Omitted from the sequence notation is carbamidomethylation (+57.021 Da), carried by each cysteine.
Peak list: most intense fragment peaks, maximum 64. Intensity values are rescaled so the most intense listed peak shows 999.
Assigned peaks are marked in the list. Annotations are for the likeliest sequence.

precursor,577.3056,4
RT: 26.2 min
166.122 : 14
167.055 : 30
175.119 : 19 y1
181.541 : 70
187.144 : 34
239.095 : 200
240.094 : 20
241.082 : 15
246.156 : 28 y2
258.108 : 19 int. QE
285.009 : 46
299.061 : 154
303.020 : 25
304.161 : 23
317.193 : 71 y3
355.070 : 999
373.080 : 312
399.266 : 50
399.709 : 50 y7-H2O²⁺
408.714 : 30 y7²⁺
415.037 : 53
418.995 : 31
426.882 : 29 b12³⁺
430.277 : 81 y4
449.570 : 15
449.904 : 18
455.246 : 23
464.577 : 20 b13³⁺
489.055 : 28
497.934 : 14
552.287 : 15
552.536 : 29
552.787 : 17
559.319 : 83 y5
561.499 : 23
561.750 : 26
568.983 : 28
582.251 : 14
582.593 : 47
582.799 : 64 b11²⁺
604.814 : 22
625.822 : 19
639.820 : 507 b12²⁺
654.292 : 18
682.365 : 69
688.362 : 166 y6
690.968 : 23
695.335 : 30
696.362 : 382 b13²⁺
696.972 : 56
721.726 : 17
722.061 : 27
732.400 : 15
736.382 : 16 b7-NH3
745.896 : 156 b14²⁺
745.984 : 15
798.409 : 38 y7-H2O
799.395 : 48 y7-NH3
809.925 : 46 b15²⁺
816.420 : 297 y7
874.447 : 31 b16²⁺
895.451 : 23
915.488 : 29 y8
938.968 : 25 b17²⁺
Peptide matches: {"FAGAHLRPEGQNLVQEELAAR": "99%"}
PTMs: none | Formula: C100H160N32O31 | Theoretical neutral mass: 2305.1927 Da | Precursor error: +0.2 ppm | Bonds covered: 10 of 20 | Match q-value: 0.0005 | Protein: tRNA-dihydrouridine(47) synthase [NAD(P)(+)]-like (DUS3L, Q96G46) | Observed mass: 2305.193 Da | Residues whose order the peaks leave open: F1-Q11

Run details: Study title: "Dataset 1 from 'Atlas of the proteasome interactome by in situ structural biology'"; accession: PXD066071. Taxon: Homo sapiens. Experimental condition: treatment: in situ SDA crosslinking with UV; fraction: SEC fraction 7. The proteins were cleaved with trypsin. Measured on Orbitrap Eclipse.